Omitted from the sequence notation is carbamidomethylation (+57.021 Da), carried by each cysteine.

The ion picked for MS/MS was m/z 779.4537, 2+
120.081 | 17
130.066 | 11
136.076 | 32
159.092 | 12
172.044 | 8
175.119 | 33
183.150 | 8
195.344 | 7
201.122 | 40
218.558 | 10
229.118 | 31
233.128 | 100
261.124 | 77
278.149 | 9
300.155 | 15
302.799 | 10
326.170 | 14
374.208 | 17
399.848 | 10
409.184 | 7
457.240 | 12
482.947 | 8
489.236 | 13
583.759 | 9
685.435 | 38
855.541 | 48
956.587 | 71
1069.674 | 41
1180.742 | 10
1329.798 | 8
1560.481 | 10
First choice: DLPYLTGLGINIIR
Conf.: 0.99
Mods: none
Elemental formula: C72H120N18O20
Monoisotopic mass: 1556.8926 Da
Explained intensity: 77%
Taxon: Planoprotostelium fungivorum
Neutral mass: 1556.893 Da
Explained peaks:
imm(Y)	136.076
y1	175.119
a2	201.122
b2	229.118
internal PY-CO	233.128
internal PY	261.124
b3	326.170
internal LPY	374.208
b4	489.236
y6	685.435
y8	855.541
y9	956.587
y10	1069.674
y12	1329.798

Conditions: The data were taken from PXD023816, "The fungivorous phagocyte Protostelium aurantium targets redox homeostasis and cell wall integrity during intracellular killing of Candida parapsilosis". Organisms in this study: Lodderomyces parapsilosis and Planoprotostelium fungivorum. Recorded for this sample: material: amoeba trophozoite cytoplasmic granules; medium: 2 mM phosphate buffer with Candida parapsilosis as food; extract: 2% acetic acid extract of membrane pellet, 10 kDa concentrated. The digestion used trypsin. The measurements were made on Q Exactive HF.